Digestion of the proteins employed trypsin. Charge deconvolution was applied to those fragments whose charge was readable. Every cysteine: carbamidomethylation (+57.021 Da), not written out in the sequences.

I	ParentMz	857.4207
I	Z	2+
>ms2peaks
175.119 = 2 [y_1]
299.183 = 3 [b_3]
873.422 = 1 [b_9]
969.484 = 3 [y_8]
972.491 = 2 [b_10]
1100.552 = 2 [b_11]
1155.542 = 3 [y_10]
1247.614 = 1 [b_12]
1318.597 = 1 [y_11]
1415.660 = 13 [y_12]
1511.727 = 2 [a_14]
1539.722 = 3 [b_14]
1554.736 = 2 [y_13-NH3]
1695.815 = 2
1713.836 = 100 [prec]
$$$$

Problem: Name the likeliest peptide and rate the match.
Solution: AARPYGEGAVQFYER, probability 99%

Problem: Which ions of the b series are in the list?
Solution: b3, b9, b10, b11, b12 and b14.

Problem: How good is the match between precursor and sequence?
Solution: Theory gives m/z 857.4208; the error is then -0.1 ppm.

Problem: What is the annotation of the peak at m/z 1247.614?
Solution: m/z 1247.614 is due to b_12, that is, the first 12 residues (AARPYGEGAVQF), charge 1+.